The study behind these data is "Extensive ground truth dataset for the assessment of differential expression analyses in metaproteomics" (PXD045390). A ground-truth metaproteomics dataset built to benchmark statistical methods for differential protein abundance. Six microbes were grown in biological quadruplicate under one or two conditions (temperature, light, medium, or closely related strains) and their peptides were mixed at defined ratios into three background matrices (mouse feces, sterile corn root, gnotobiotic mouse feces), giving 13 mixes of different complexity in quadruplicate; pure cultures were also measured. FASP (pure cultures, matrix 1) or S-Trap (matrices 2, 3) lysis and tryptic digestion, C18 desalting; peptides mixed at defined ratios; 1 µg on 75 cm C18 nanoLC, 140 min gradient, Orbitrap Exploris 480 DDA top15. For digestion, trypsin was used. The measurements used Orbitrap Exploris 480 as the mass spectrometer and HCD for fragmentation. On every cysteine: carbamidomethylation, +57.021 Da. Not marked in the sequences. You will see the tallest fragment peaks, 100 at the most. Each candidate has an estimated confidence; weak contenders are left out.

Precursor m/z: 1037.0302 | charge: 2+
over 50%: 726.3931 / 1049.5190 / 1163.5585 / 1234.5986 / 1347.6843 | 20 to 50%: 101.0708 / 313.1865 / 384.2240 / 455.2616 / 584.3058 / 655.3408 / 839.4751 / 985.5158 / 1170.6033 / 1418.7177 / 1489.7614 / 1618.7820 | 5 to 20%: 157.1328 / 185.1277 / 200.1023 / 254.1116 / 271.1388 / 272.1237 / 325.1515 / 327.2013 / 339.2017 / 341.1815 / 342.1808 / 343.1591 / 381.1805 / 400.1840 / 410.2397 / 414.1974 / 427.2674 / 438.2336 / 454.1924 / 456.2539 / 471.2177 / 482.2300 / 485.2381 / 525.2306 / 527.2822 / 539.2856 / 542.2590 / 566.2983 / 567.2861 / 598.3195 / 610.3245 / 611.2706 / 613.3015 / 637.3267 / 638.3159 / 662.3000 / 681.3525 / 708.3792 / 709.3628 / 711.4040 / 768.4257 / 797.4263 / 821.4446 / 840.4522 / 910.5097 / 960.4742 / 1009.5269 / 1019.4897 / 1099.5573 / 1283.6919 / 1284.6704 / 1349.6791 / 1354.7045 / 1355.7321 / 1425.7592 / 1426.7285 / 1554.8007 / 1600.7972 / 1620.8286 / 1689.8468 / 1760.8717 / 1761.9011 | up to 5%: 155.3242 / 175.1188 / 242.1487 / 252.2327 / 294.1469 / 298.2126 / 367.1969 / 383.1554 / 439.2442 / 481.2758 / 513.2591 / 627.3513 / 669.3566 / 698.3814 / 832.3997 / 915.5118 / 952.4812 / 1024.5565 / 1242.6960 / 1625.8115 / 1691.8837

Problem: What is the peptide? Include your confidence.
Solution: ALQAAEAAIANPLLDETSM[Oxidation]K
Certainty: 0.99
Not ruled out: none

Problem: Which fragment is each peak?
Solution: {"imm. Q": 101.07, "a2": 157.13, "b2": 185.13, "int. QA": 200.10, "int. LQ": 242.15, "int. AAE-H2O": 254.11, "int. QAA": 271.14, "int. AAE": 272.12, "y2": 294.15, "b3": 313.19, "int. AAIA": 327.20, "int. AAEA": 343.16, "b4-NH3": 367.20, "y3": 381.18, "b4": 384.22, "int. QAAE": 400.18, "a5": 427.27, "b5-NH3": 438.23, "b5": 455.26, "y4": 482.23, "b6-H2O": 566.30, "b6-NH3": 567.29, "b6": 584.31, "y5": 611.27, "b7-H2O": 637.33, "b7-NH3": 638.32, "b7": 655.34, "y6-CH4SO": 662.30, "b8-H2O": 708.38, "b8-NH3": 709.36, "b9-H2O": 821.44, "b9": 839.48, "b10": 910.51, "y8": 952.48, "y9-CH4SO": 985.52, "b11": 1024.56, "y9": 1049.52, "y10-CH4SO": 1099.56, "y10": 1163.56, "y11-CH4SO": 1170.60, "y11": 1234.60, "y12-CH4SO": 1283.69, "y12": 1347.68, "y13": 1418.72, "y14-CH4SO": 1425.76, "y14": 1489.76, "y15-CH4SO": 1554.80, "y15-H2O": 1600.80, "y15": 1618.78, "y16": 1689.85, "y17": 1760.87, "b18-H2O": 1761.90}

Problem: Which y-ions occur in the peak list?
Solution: y2, y3, y4, y5, y8, y9, y10, y11, y12, y13, y14, y15, y16 and y17.

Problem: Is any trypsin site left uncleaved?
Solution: No.

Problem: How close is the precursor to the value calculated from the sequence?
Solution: The calculated m/z equals 1037.0303; accordingly, the error equals -0.1 ppm.